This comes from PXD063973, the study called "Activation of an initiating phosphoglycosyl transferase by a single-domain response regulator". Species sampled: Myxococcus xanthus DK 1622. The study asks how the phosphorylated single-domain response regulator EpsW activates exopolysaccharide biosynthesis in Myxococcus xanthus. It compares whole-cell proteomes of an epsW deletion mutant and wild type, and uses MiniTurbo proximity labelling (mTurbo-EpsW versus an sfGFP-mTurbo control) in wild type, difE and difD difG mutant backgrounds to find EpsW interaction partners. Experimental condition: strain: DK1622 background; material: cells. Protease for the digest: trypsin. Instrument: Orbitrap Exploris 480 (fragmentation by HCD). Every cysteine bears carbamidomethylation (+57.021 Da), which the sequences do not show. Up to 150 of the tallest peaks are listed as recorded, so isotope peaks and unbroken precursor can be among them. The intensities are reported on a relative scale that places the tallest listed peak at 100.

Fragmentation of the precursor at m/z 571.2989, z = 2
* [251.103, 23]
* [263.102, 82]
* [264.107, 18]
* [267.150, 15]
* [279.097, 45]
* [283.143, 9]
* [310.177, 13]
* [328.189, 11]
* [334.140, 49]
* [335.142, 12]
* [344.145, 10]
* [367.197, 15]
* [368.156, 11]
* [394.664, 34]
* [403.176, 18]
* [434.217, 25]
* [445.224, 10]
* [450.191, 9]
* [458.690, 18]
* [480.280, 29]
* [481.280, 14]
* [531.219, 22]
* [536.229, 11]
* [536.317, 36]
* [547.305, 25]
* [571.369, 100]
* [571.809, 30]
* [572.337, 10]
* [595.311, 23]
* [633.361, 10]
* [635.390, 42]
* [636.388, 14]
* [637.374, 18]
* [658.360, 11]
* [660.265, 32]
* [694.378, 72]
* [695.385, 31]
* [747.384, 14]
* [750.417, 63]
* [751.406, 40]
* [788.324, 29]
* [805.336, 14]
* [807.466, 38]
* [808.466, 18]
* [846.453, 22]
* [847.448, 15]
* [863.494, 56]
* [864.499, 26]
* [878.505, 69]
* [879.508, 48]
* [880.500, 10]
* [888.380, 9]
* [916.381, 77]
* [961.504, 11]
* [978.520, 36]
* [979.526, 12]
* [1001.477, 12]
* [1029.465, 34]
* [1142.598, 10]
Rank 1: YDLDVTFLR, very strong, 99%
Mods: none | Molecular formula: C53H80N12O16 | Calculated mass: 1140.5815 Da | Mass error: +1.5 ppm | Matched intensity: 24% | Backbone bonds with an ion: 5 of 8 | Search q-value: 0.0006 | Source protein: Dipeptidyl-peptidase (MXAN_3774, Q1D5W7) | Location: 226-234 | Observed mass: 1140.583 Da | Residues the ladder does not order: T6-R9
Annotation:
| m/z | ion |
|---|---|
| 251.103 | a2 |
| 279.097 | b2 |
| 344.145 | internal-DLD |
| 367.197 | y6-NH3²⁺ |
| 536.317 | y4 |
| 635.390 | y5 |
| 636.388 | y5 M+1 |
| 750.417 | y6 |
| 863.494 | y7 |
| 864.499 | y7 M+1 |
| 961.504 | y8-NH3 |
| 978.520 | y8 |
| 979.526 | y8 M+1 |
Likely co-fragmented peptide: DFAIVDIGYK [z=2] - b2 263.102, y2 310.177, b3 334.140, y4 480.280, y5 595.311, y6 694.378